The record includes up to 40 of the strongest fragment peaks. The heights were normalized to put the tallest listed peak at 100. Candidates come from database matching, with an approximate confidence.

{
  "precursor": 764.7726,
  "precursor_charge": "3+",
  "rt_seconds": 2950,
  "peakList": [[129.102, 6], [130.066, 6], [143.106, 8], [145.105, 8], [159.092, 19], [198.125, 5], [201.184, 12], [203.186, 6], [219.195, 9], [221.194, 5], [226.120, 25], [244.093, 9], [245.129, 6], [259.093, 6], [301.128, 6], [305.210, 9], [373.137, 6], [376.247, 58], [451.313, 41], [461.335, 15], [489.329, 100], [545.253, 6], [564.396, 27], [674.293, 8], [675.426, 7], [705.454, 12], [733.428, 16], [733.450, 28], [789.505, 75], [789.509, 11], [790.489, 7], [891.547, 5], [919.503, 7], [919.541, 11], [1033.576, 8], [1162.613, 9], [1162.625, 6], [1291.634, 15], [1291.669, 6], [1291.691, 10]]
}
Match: (+304.21)-ALPFWNEEIVPQIK(+304.21) (high, 99%)
Mods: an iTRAQ 8-plex tag on the N-terminus and an iTRAQ 8-plex tag on K14; Mass error: -7.8 ppm; Matched intensity: 61%; Protein's organism: Felis catus; Order not fixed by the main ion series: P3-F4, I9-V10, P11-Q12
Peak identities:
451.313  y1
564.396  y2
789.509  y4
376.247  b1
489.329  b2
733.450  b4
919.541  b5
1033.576  b6
1162.625  b7
1291.669  b8
675.426  y3-NH3
461.335  a2
705.454  a4
244.093  internal NE
259.093  internal EE
301.128  internal WN
674.293  internal PFWNE
159.092  imm(W)
305.210  whole tag

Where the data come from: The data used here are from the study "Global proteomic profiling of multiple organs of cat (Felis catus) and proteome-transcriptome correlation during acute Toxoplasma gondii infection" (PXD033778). The sample was sourced from Felis catus. Conditions of this sample: time: 7 days post-infection. Cleavage enzyme: trypsin. Which instrument? TripleTOF 5600.